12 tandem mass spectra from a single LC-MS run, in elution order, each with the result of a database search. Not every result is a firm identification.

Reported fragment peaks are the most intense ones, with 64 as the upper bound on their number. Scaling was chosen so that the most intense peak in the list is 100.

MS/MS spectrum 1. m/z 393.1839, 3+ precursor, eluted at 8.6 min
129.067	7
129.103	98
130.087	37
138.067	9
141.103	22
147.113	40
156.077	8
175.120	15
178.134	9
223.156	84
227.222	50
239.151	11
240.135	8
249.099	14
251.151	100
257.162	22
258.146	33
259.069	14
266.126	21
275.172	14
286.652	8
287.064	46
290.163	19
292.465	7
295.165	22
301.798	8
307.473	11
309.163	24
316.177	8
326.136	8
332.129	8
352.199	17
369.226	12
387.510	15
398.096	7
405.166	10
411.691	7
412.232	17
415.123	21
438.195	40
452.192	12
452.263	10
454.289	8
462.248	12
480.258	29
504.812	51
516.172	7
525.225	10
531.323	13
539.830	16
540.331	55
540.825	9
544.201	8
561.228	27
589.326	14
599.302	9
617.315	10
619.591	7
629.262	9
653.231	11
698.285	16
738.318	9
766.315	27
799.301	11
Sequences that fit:
- HLTQHC[+45.9877]HQK - 0.90
Peaks accounted for: 129.103 y1-H2O, 130.087 y1-NH3, 147.113 y1, 223.156 a2, 251.151 b2, 257.162 y2-H2O, 258.146 y2-NH3, 259.069 internal-HC[+45.9877]-CO, 266.126 internal-QH, 275.172 y2, 287.064 internal-HC[+45.9877], 309.163 b5^2+, 352.199 b3, 387.510 precursor-NH3^3+, 405.166 y6-NH3^2+, 412.232 y3, 415.123 internal-QHC[+45.9877], 452.192 b7^2+, 452.263 a4, 462.248 b4-H2O, 480.258 b4, 516.172 internal-TQHC[+45.9877], 544.201 y4-NH3, 561.228 y4, 589.326 a5, 599.302 b5-H2O, 617.315 b5, 698.285 y5, 738.318 a6, 766.315 b6

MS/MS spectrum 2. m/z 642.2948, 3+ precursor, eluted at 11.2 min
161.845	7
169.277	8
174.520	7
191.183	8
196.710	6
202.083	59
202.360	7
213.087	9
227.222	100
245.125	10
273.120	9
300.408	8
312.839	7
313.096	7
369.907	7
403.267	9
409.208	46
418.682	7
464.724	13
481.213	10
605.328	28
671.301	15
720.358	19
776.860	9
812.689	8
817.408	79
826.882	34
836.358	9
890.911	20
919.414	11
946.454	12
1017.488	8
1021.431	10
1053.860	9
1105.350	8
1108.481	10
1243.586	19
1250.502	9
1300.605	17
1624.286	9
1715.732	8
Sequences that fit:
- SGGATGGHGPEAEPDSDQKK - 0.99
Precursor error: +3.5 ppm | Cleavages seen: 12 of 19 | Residues whose order the peaks leave open: T5-H8, P10-E11, S16-D17, Q18-K20
Peaks accounted for: 202.083 b3, 213.087 internal-PD, 245.125 a4, 273.120 b4, 403.267 y3, 409.208 y7^2+, 464.724 y8-H2O^2+, 481.213 b12-H2O^2+, 605.328 y5, 671.301 internal-PDSDQK, 720.358 y6, 817.408 y7, 826.882 y16^2+, 890.911 y18^2+, 919.414 y19^2+, 946.454 y8, 1017.488 y9, 1243.586 y11, 1300.605 y12

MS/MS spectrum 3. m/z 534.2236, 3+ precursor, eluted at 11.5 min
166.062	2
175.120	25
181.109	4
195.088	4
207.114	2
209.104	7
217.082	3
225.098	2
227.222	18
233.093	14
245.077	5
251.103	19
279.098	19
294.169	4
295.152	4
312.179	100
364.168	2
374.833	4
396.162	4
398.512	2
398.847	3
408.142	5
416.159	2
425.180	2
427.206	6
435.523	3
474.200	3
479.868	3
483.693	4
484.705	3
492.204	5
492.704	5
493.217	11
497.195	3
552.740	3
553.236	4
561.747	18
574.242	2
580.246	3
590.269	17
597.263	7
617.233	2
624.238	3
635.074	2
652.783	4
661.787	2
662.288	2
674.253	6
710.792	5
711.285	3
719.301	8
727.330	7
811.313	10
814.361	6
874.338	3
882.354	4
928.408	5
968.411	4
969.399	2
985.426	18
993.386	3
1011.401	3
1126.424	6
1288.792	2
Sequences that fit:
- YDEAHGNSHYDHR - 0.99
Precursor error: +2.4 ppm | Cleavages seen: 12 of 12 | Residues whose order the peaks leave open: none
Peaks accounted for: 175.120 y1, 181.109 internal-AH-CO, 195.088 internal-HG, 209.104 internal-AH, 217.082 internal-DE-CO, 225.098 internal-SH, 245.077 internal-DE, 251.103 a2, 279.098 b2, 294.169 y2-H2O, 295.152 y2-NH3, 312.179 y2, 364.168 y5^2+, 396.162 internal-HGNS, 398.512 y10^3+, 398.847 y10^3+ isotope, 408.142 b3, 416.159 internal-HYD, 427.206 y3, 479.868 y12^3+, 484.705 y8-NH3^2+, 493.217 y8^2+, 497.195 b9-H2O^2+, 552.740 y9-H2O^2+, 553.236 y9-NH3^2+, 561.747 y9^2+, 590.269 y4, 597.263 y10^2+, 652.783 y11-H2O^2+, 661.787 y11^2+, 662.288 y11^2+ isotope, 710.792 y12-NH3^2+, 719.301 y12^2+, 727.330 y5, 814.361 y6, 874.338 b8, 928.408 y7, 985.426 y8, 993.386 b9-H2O, 1011.401 b9

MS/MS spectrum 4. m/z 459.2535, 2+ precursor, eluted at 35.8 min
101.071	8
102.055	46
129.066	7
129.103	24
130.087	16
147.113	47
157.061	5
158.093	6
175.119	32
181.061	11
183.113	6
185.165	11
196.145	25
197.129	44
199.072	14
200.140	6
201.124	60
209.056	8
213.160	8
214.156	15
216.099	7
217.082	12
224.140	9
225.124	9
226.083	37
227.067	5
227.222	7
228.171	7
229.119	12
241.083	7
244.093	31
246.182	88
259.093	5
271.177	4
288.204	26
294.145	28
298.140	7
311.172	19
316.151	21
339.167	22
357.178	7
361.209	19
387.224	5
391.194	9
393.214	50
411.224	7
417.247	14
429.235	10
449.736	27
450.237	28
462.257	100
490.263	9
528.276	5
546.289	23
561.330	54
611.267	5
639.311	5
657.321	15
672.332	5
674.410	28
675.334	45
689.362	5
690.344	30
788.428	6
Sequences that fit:
- ENLVTDVK - 0.99
Precursor error: +6.4 ppm | Cleavages seen: 6 of 7 | Residues whose order the peaks leave open: E1-N2
Peaks accounted for: 102.055 a1, 129.103 y1-H2O, 130.087 y1-NH3, 147.113 y1, 183.113 internal-VT-H2O, 185.165 internal-LV-CO, 199.072 internal-TD-H2O, 201.124 internal-VT, 213.160 internal-LV, 216.099 a2, 217.082 internal-TD, 226.083 b2-H2O, 227.067 b2-NH3, 228.171 y2-H2O, 244.093 b2, 246.182 y2, 298.140 internal-VTD-H2O, 316.151 internal-VTD, 339.167 b3-H2O, 357.178 b3, 361.209 y3, 429.235 internal-LVTD, 462.257 y4, 561.330 y5, 674.410 y6

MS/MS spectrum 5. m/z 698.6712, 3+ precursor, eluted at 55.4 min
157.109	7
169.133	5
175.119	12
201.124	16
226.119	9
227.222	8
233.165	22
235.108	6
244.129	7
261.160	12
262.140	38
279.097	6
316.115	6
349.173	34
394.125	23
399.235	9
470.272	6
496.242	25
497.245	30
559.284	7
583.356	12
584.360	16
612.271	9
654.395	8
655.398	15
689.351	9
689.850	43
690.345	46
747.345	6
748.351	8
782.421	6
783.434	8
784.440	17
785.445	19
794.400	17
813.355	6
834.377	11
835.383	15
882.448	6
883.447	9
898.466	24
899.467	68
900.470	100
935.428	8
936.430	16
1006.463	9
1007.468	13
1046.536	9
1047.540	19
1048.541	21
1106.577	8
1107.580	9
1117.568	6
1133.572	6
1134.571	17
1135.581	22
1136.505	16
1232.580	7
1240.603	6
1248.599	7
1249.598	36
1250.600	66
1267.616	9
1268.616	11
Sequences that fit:
- YDDIPVEATGHNGPQPIDR - 0.90
Precursor error: +4.9 ppm | Cleavages seen: 5 of 18 | Residues whose order the peaks leave open: Y1-D2, P5-N12, G13-D18
Peaks accounted for: 157.109 y1-H2O, 175.119 y1, 279.097 b2, 394.125 b3, 782.421 y7, 794.400 y15^2+
Another precursor seems to contribute: FLEATSGMSPAER, charge 2, m/z 698.33; its peaks: 261.160 b2, 559.284 y5, 747.345 y7, 834.377 y8, 935.428 y9, 1006.463 y10, 1248.599 y12

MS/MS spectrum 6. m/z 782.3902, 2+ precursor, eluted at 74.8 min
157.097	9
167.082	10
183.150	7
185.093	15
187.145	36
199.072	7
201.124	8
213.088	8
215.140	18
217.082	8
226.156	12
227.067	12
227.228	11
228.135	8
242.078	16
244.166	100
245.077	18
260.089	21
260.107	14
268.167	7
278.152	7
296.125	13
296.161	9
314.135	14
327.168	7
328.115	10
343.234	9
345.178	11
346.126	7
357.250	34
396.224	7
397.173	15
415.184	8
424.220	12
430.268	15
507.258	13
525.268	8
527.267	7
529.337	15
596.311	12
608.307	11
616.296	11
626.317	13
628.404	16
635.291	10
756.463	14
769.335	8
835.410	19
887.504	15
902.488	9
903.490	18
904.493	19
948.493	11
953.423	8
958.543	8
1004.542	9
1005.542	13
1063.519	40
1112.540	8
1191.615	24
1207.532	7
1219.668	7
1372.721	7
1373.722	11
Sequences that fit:
- GSDIKDITVC[+45.9877]EPLK - 0.80
- GSDIKDITVC[+45.9877]ELPK - 0.10
Two adjacent residues could be the other way round.
Peaks accounted for (top candidate): 242.078 b3-H2O, 260.089 b3, 357.250 y3, 596.311 y10^2+, 616.296 b6, 635.291 y5, 835.410 y7, 948.493 y8, 1063.519 y9, 1191.615 y10, 1207.532 b11
Another precursor seems to contribute: EDTPPTQTTPSETAMQVVSVPK, charge 3, m/z 781.72; its peaks: 244.166 y2, 245.077 b2, 343.234 y3, 346.126 b3, 430.268 y4, 529.337 y5, 628.404 y6, 756.463 y7, 769.335 b7, 887.504 y8, 958.543 y9, 1372.721 y13

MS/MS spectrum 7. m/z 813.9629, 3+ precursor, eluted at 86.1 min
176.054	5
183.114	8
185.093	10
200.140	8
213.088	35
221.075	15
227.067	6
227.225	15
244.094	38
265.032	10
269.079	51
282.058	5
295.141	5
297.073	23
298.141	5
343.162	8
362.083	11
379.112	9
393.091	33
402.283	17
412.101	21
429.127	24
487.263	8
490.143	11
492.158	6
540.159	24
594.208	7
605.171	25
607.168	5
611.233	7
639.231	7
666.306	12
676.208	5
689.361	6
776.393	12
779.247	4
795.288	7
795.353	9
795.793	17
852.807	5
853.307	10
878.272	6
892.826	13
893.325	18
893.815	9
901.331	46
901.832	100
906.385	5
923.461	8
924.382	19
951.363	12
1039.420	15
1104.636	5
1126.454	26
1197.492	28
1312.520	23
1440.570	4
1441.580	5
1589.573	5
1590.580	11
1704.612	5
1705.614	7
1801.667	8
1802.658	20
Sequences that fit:
- FC[+45.9877]DQVPDC[+45.9877]QDASDEEC[+45.9877]DRVK - 0.90
Peaks accounted for: 269.079 a2, 297.073 b2, 343.162 internal-DQV, 362.083 internal-PDC[+45.9877], 393.091 internal-C[+45.9877]DQ, 402.283 y3, 412.101 b3, 490.143 internal-PDC[+45.9877]Q, 492.158 internal-C[+45.9877]DQV, 540.159 b4, 605.171 internal-PDC[+45.9877]QD, 611.233 a5, 639.231 b5, 666.306 y5, 676.208 internal-PDC[+45.9877]QDA, 795.288 y13^2+, 795.353 y6, 852.807 y14^2+, 853.307 y14^2+ isotope, 892.826 y15-NH3^2+, 893.325 y15-NH3^2+ isotope, 901.331 y15^2+, 906.385 y7-H2O, 924.382 y7, 1039.420 y8, 1126.454 y9, 1197.492 y10, 1312.520 y11, 1440.570 y12, 1441.580 y12 isotope, 1589.573 y13, 1704.612 y14, 1705.614 y14 isotope, 1801.667 y15

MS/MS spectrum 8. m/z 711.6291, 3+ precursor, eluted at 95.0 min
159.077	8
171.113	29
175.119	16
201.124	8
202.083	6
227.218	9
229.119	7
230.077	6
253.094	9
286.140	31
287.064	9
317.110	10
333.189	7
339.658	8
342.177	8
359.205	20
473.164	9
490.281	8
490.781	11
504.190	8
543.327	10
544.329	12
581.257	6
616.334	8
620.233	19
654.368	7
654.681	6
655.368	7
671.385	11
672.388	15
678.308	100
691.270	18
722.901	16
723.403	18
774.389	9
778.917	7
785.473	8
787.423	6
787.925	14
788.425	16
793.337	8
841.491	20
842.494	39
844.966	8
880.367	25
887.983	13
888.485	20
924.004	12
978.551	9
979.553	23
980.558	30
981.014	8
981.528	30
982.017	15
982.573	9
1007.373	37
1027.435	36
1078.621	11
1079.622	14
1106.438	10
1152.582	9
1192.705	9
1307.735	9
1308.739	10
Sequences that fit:
- HC[+45.9877]SVFASNDVFSDPC[+45.9877]VGTR - 0.90
Peaks accounted for: 175.119 y1, 287.064 b2, 317.110 internal-SND, 333.189 y3, 339.658 y6^2+, 473.164 b4, 504.190 b9^2+, 581.257 y5, 620.233 b5, 678.308 y6, 691.270 b6, 793.337 y7, 880.367 y8, 1007.373 b9, 1027.435 y9, 1106.438 b10

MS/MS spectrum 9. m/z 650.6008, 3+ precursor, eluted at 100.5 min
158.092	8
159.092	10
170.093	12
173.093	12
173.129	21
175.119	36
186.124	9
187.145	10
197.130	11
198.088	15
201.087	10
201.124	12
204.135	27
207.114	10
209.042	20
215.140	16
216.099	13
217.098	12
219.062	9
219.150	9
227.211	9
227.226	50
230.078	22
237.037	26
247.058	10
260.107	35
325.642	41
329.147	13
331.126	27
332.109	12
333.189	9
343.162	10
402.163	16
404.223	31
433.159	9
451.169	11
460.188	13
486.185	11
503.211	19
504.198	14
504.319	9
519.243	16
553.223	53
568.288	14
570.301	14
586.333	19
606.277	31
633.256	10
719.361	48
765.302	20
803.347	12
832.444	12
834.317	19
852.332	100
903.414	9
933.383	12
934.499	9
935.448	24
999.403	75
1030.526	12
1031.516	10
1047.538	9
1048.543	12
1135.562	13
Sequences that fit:
- C[+45.9877]SLTATNDVFSDPC[+45.9877]AGTR - 0.90
Peaks accounted for: 158.092 y1-NH3, 173.093 internal-TA, 173.129 internal-SL-CO, 175.119 y1, 187.145 internal-LT-CO, 197.130 internal-LT-H2O, 198.088 internal-TN-H2O, 201.124 internal-SL, 209.042 a2, 215.140 internal-LT, 216.099 internal-TN, 219.062 internal-PC[+45.9877]-CO, 230.078 internal-ND, 237.037 b2, 247.058 internal-PC[+45.9877], 325.642 y6^2+, 329.147 internal-NDV, 331.126 internal-TND, 332.109 b3-H2O, 333.189 y3, 402.163 internal-ATND, 404.223 y4, 433.159 b4-H2O, 451.169 b4, 504.198 b5-H2O, 553.223 y5, 633.256 y6-NH3, 765.302 y7, 834.317 b8-H2O, 852.332 b8, 933.383 b9-H2O, 999.403 y9
Another precursor seems to contribute: MQAELDNVNTLLSDAEGK, charge 3, m/z 649.98; its peaks: 204.135 y2, 260.107 b2, 460.188 b4, 519.243 y5, 606.277 y6, 719.361 y7, 832.444 y8, 1047.538 y10

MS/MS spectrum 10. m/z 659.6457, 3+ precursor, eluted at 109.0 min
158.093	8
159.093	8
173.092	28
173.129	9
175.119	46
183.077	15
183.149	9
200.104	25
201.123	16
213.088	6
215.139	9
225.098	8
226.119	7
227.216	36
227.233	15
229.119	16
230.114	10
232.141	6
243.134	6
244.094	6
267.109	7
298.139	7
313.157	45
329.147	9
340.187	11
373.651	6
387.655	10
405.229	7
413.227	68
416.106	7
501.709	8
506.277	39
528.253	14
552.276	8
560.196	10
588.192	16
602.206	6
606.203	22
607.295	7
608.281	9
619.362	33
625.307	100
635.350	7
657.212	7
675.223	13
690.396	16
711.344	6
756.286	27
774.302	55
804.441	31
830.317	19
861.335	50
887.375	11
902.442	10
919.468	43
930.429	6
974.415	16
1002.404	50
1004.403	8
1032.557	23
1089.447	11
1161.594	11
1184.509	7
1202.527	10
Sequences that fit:
- AQEAC[+45.9877]GPLEIDNALTMVR - 0.90
Peaks accounted for: 158.093 y1-NH3, 175.119 y1, 183.077 b2-NH3, 200.104 b2, 329.147 b3, 340.187 internal-PLE, 405.229 y3, 506.277 y4, 588.192 b6-H2O, 606.203 b6, 619.362 y5, 690.396 y6, 804.441 y7, 902.442 y8-NH3, 919.468 y8, 1032.557 y9, 1161.594 y10

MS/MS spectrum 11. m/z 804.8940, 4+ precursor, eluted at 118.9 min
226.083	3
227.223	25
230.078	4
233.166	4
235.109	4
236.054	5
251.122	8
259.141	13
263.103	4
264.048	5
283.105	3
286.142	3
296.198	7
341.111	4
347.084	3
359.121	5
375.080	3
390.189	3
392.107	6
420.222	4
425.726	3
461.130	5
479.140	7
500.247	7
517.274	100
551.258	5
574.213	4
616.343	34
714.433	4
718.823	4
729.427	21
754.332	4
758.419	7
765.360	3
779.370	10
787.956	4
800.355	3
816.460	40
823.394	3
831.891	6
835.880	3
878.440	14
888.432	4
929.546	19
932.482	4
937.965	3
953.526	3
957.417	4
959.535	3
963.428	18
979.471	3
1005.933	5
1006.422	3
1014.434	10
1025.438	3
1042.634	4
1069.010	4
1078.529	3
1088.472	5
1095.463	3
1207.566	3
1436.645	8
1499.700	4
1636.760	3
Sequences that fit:
- NC[+45.9877]QSLGGNLASVHDQVENDFLLSLVPGSTR - 0.90
Peaks accounted for: 230.078 internal-ND, 235.109 internal-DF-CO, 236.054 a2, 259.141 y5^2+, 263.103 internal-DF, 264.048 b2, 341.111 internal-END-H2O, 359.121 internal-END, 375.080 b3-NH3, 392.107 b3, 420.222 y4, 461.130 b4-H2O, 479.140 b4, 500.247 y5-NH3, 517.274 y5, 574.213 b5-H2O, 616.343 y6, 729.427 y7, 816.460 y8, 929.546 y9, 1014.434 b19^2+, 1042.634 y10

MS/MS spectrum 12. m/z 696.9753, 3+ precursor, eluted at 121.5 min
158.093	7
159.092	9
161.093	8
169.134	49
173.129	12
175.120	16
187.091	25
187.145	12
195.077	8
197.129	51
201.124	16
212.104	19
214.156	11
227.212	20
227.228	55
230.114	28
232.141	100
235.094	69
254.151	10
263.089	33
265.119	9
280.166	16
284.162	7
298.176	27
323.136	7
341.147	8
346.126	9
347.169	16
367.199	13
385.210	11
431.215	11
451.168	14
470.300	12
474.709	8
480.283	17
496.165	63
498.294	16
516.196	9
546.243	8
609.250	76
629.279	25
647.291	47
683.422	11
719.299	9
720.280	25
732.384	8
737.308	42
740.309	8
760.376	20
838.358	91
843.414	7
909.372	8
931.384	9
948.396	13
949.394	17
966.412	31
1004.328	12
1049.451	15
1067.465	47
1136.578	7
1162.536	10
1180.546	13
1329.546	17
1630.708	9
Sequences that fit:
- LC[+45.9877]PVTSLC[+45.9877]ITQTQIC[+45.9877]DGR - 0.90
Peaks accounted for: 158.093 y1-NH3, 169.134 internal-PV-CO, 173.129 internal-VT-CO, 175.120 y1, 197.129 internal-PV, 201.124 internal-VT, 212.104 internal-TQ-H2O, 230.114 internal-TQ, 232.141 y2, 235.094 a2, 263.089 b2, 280.166 internal-PVT-H2O, 298.176 internal-PVT, 346.126 internal-C[+45.9877]PV, 347.169 y3, 385.210 internal-PVTS, 451.168 internal-TSLC[+45.9877], 474.709 y8-H2O^2+, 496.165 y4, 498.294 internal-PVTSL, 609.250 y5, 629.279 b6-H2O, 647.291 b6, 719.299 y6-H2O, 720.280 y6-NH3, 732.384 a7, 737.308 y6, 760.376 b7, 838.358 y7, 909.372 b8, 948.396 y8-H2O, 949.394 y8-NH3, 966.412 y8, 1049.451 y9-H2O, 1067.465 y9, 1162.536 y10-H2O, 1180.546 y10, 1329.546 y11, 1630.708 y14

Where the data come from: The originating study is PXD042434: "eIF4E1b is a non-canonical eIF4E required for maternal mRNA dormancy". In terms of species, the sample is from Danio rerio. Digestion enzyme: trypsin. Which fragmentation method? HCD.